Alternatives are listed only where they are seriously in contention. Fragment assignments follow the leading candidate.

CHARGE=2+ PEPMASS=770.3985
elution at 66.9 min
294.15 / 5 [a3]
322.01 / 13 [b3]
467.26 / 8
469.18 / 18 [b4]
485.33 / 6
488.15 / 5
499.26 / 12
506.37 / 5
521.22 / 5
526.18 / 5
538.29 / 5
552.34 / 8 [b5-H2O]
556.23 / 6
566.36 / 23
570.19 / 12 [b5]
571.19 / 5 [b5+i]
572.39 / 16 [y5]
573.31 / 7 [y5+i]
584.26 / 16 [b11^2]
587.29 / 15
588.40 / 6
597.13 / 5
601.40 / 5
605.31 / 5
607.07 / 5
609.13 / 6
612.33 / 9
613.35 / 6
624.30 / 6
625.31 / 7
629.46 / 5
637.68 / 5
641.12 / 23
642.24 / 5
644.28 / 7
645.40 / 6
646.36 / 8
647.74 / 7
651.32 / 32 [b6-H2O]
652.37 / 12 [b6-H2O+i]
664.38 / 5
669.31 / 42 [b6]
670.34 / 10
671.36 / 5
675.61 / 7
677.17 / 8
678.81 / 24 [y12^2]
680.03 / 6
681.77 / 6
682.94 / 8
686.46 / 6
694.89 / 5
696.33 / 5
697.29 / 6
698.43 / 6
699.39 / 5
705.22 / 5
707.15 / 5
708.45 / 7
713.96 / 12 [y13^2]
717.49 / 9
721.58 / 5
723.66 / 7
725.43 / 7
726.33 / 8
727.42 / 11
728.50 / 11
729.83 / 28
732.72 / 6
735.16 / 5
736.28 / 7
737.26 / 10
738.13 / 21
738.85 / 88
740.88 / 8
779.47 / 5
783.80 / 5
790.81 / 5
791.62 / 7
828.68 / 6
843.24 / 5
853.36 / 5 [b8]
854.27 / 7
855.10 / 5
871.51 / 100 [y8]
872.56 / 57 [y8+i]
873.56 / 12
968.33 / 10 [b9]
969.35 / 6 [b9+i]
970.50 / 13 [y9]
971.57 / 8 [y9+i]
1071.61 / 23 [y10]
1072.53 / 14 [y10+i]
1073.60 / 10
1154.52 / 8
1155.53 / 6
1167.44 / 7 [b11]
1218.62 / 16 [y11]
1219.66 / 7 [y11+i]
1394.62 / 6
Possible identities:
1) [+42.0106]-AAHM[+15.9949]TVPSDAQLIK	99%
Mods: acetylation on the N-terminus and oxidation on M4 | Molecular formula: C66H110N18O22S | Bond coverage: 9 of 13 | Precursor neutral mass: 1538.782 Da

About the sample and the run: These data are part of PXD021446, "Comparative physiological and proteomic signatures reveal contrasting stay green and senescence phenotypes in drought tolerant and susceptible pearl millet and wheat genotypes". The study covers Triticum aestivum and [Pennisetum] glaucum subsp. monodii. Comparative physiological and proteomic study of drought stress responses in drought-tolerant and susceptible genotypes of pearl millet (843-22B, ICTP8203) and wheat (White Fife, TRI 5630). Roots, leaves and seeds were collected from well-watered control and drought-stressed plants with four biological replicates per condition to define stay-green and senescence proteome signatures. Experimental condition: extract: total protein, SDS-PAGE pre-fractionated, in-gel tryptic digest. The proteins were cleaved with trypsin. The peptide ions were fragmented by CID; the mass spectrometer was LTQ Orbitrap Elite. Fragment m/z values are accurate only to about 0.5.